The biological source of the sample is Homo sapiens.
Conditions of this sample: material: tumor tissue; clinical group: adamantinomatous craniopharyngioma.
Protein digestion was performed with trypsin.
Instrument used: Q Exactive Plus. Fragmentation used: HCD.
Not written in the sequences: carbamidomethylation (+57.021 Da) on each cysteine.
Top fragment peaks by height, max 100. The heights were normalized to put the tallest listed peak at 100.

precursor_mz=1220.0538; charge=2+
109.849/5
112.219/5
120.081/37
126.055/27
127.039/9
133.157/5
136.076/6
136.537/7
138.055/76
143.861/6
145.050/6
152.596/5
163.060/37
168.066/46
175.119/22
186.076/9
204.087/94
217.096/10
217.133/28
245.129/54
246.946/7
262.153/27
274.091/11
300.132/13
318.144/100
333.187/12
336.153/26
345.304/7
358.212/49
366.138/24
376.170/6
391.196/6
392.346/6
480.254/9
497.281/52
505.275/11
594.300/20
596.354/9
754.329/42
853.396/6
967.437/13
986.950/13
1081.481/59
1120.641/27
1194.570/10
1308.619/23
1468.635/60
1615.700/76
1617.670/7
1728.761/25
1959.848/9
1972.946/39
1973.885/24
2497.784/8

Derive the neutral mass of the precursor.
Using (m/z − 1.00728) × 2, the mass is 2438.093 Da.

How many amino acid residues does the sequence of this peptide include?
A total of 20 residues.

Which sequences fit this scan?
1. FSTMPFLFCNINNVCNFASR	99%

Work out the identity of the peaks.
  120.081 immonium F
  175.119 y1
  217.096 b2-H2O
  245.129 y2-NH3
  262.153 y2
  318.144 b3-H2O
  333.187 y3
  336.153 b3
  358.212 internal-PFL
  376.170 internal-MPF
  480.254 y4
  594.300 y5
  754.329 y6
  853.396 y7
  967.437 y8
  986.950 y16^2+
  1081.481 y9
  1194.570 y10
  1308.619 y11
  1468.635 y12
  1615.700 y13
  1728.761 y14
  1959.848 b16
  1972.946 y16

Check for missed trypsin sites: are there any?
Missed cleavages: none.

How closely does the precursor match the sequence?
Against the calculated m/z of 1220.0558, the error is -1.6 ppm.

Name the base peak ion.
At m/z 318.144: b3-H2O, corresponding to the first 3 residues (FST), charge 1+ after loss of water.

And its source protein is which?
Collagen alpha-1(IV) chain (COL4A1, P02462), residues 1497 to 1516.